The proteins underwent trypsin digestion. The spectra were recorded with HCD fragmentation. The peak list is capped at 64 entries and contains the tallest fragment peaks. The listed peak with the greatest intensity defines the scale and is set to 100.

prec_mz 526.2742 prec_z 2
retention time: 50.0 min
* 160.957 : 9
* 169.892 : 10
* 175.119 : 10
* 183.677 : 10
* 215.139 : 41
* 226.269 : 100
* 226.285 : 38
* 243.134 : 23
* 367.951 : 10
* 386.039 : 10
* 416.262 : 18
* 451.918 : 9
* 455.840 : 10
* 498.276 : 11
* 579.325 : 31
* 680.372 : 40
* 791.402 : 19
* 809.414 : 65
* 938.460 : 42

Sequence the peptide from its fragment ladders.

The precursor sits at m/z 526.2742 with charge 2+, so the neutral mass is 1050.534 Da.

y series, reading in from the C-terminus, initial value water plus a proton (19.018):
y1 175.119: +156.101 = R
y? 416.262: +241.143 = a gap that may be L/I + Q (this step gives no order)
y? 579.325: +163.063 = Y
y? 680.372: +101.047 = T
y? 809.414: +129.042 = E
y? 938.460: +129.046 = E
Remaining mass between the last y ion and MH+: 113.08 = L/I

Result: LEETY[241.143 Da]R, incomplete where a mass is shown. Leu and Ile weigh the same, so both are written L.

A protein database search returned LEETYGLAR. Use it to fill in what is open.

241.143: GLA, 241.143 by calculation
The whole peptide comes to 1050.535 Da, against 1050.534 measured.

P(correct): 0.99
Peak identities:
809.414: y7
938.460: y8
215.139: a2
680.372: y6
579.325: y5
243.134: b2
791.402: y7-H2O
416.262: y4
175.119: y1